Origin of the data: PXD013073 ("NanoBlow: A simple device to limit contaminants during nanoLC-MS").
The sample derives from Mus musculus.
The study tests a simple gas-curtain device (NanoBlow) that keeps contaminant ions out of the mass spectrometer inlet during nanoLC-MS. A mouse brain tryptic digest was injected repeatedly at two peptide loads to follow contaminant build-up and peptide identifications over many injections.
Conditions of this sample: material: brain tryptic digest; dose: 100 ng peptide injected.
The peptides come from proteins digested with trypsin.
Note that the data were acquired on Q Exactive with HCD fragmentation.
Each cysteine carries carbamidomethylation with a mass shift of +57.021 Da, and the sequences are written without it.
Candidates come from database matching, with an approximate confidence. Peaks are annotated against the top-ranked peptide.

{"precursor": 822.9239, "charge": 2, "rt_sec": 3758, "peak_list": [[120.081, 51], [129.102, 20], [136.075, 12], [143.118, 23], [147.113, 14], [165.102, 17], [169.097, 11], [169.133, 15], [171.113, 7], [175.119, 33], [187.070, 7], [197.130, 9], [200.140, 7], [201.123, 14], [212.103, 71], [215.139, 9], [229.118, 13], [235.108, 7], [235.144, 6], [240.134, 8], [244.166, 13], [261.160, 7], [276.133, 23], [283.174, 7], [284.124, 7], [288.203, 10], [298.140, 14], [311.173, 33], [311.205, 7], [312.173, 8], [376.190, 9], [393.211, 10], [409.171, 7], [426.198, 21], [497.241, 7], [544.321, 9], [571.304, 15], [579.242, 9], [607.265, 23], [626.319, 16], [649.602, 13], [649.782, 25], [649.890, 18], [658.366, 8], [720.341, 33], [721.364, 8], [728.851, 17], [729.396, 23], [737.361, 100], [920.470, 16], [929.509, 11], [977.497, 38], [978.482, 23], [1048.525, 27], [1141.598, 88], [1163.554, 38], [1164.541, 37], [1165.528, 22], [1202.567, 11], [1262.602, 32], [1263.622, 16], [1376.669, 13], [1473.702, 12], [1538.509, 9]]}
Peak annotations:
y1 +R 175.119
y4 +IQQ 544.321
y5 +N 658.366
y6 +A 729.396
y8 +TV 929.509
y10 +PD 1141.598
y10^2 571.304
b2 +LD 229.118
b3 +F 376.190
y11-H2O^2 626.319
a2 201.123
immonium F 120.081
Possible sequences:
  LDFQPDTVANIQQR (98%)
Modifications: none; Error: +4.0 ppm; Bond coverage: 8 of 13; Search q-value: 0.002
Probable second peptide in the scan: AVPNVDAGSIISDTER/2 at m/z 822.42, with b2 171.113, y5 607.265, y8 920.470, y9 977.497, y10 1048.525, y11 1163.554, y13 1376.669